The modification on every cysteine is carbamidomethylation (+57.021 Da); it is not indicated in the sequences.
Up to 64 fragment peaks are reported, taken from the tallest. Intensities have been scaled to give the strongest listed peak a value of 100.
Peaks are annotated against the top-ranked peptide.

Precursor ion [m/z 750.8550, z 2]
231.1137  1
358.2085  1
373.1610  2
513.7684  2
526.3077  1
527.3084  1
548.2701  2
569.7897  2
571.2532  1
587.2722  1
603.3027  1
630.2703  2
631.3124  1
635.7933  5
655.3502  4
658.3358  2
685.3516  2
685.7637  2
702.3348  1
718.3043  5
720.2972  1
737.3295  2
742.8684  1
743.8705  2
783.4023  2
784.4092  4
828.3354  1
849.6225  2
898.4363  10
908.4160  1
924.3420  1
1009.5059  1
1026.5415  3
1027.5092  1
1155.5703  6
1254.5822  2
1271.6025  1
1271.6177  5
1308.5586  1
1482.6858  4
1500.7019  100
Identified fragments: 526.3077 = y4 | 655.3502 = y5 | 783.4023 = y6 | 898.4363 = y7 | 1026.5415 = y8 | 513.7684 = y8^2 | 1155.5703 = y9 | 231.1137 = b2 | 718.3043 = b6 | 1009.5059 = y8-NH3 | 1500.7019 = p
Candidate: MVDEKDQETLHR
Match confidence: 99%
Elemental formula: C61H101N19O23S; Calculated monoisotopic mass: 1499.7038 Da; Bonds covered: 7 of 11; Taxon: Mus musculus; Residues the ladder does not order: M1-V2, T9-R12

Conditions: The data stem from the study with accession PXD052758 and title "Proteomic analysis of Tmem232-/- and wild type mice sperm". Species: Mus musculus. Cleaved with trypsin. Acquisition was done on timsTOF Pro. Fragments with a clear isotope pattern were recalculated as singly charged ions.